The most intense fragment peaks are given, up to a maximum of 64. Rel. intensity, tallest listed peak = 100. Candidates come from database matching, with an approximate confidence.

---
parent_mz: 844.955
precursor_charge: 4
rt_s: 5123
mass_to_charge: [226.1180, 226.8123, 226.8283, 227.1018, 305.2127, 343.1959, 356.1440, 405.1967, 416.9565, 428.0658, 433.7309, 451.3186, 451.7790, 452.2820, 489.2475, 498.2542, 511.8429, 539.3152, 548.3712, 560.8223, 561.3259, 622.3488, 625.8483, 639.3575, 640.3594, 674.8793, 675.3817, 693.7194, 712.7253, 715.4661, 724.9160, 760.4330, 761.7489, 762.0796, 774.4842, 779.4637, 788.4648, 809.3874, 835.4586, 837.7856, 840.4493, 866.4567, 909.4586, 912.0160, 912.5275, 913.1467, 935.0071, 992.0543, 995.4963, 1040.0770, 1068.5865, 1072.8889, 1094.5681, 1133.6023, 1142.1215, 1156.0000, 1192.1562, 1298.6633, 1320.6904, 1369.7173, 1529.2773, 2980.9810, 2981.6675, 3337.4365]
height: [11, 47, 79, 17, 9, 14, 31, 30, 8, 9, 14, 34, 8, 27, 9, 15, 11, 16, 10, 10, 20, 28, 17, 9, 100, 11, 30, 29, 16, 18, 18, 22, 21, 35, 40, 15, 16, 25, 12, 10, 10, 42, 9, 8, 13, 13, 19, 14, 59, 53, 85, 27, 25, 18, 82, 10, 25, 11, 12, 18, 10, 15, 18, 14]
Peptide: [+304.2071]-FSTPEEVFGPLSIQALK[+304.2071]DEGRYER
P(correct): 90%
PTMs: a TMTpro tag on the N-terminus and a TMTpro tag on K17; Bond coverage: 11 of 23; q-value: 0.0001
Fragment annotation: int(PE) 227.1018, tag ion 305.2127, int(PEE) 356.1440, y6^2+ 405.1967, b1 452.2820, b2 539.3152, b3-H2O 622.3488, b3 640.3594, y15^3+ 693.7194, y16^3+ 712.7253, y17^3+ 761.7489, y17^3+ isotope 762.0796, y6 809.3874, y19^3+ 837.7856, precursor-H2O^4+ 840.4493, b5 866.4567, y21^3+ 913.1467, y13^2+ 935.0071, b6 995.4963, y15^2+ 1040.0770, y16^2+ 1068.5865, b7 1094.5681, y17-NH3^2+ 1133.6023, y17^2+ 1142.1215, b9 1298.6633, y20^2+ 1320.6904

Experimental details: The protease used was trypsin. The data come from Orbitrap Fusion Lumos.